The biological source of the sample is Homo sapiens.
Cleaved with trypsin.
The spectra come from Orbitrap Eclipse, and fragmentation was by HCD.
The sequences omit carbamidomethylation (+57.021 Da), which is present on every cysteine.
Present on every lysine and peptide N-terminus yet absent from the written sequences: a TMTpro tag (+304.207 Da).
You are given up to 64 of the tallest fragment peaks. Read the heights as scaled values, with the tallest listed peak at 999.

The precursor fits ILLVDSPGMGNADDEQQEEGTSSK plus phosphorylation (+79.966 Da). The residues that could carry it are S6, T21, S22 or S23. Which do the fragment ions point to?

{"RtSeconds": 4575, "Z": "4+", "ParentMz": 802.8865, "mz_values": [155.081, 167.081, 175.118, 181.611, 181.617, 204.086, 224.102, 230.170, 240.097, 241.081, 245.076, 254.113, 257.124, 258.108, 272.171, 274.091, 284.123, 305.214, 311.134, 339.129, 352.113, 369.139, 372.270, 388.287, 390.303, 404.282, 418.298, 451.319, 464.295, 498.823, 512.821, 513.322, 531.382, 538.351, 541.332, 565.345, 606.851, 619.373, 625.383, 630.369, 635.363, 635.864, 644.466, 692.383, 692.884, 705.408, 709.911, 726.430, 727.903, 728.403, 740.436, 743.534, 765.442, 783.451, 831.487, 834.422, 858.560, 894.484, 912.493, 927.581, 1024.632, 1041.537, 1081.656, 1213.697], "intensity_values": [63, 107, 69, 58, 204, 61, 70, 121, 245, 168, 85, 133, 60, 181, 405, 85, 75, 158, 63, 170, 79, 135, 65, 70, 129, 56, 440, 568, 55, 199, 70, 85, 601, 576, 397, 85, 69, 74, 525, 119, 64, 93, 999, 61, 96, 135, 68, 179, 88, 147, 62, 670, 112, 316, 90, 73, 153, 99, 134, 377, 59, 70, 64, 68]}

The ions y4 at 726.430, y5 at 783.451 and y6 at 912.493 fit S6 and not T21. y3 at 625.383, y4 at 726.430 and y5 at 783.451 will fit S6 but will not fit S22. A fit to y2 at 538.351, y3 at 625.383 and y5 at 783.451 is obtained with S6 and not with S23. The position is S6, as in ILLVDS[+79.9663]PGMGNADDEQQEEGTSSK.

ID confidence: very high
Identified fragments:
155.081 int. PG
240.097 int. EQ-H2O
245.076 int. DE
257.124 int. QQ
258.108 int. EQ
305.214 tag ion
390.303 a1
418.298 b1
451.319 y1
531.382 b2
538.351 y2
625.383 y3
644.466 b3
726.430 y4
743.534 b4
765.442 y5-H2O
783.451 y5
858.560 b5
894.484 y6-H2O
912.493 y6
927.581 b6-H3PO4
1024.632 b7-H3PO4
1041.537 y7
1081.656 b8-H3PO4